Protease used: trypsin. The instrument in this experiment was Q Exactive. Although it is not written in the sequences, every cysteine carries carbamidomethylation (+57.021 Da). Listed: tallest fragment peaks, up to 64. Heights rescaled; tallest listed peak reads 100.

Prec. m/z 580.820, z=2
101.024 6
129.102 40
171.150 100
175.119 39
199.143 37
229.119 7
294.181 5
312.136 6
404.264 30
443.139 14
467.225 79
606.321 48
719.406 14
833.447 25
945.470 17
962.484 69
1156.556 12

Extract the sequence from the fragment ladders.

The precursor at m/z 580.820 with charge 2+ has a neutral mass of 1159.625 Da.

Reading the y ions from the C-terminus, with water plus a proton (19.018) as the start:
y1 175.119: +156.101 = R
y3 404.264: +229.145 = a gap (could be K + T, in either order)
y5 606.321: +202.057 = a gap (could be D + S, in either order)
y6 719.406: +113.085 = L/I
y7 833.447: +114.041 = N
y8 962.484: +129.037 = E
The last y ion falls 198.15 short of MH+, which corresponds to maybe V + V

Partial sequence: [gap 198.15]ENL[gap 202.057][gap 229.145]R. I and L are not distinguished.

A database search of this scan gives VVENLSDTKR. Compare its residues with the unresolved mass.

198.15: VV, 198.137 by calculation
202.057: SD, 202.059 by calculation
229.145: TK, 229.143 by calculation
Its calculated mass is 1159.620 Da, and the precursor gives 1159.625.

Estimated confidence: confident
Labelled peaks: 171.150 a2, 175.119 y1, 199.143 b2, 229.119 int. VE, 404.264 y3, 606.321 y5, 719.406 y6, 833.447 y7, 945.470 y8-NH3, 962.484 y8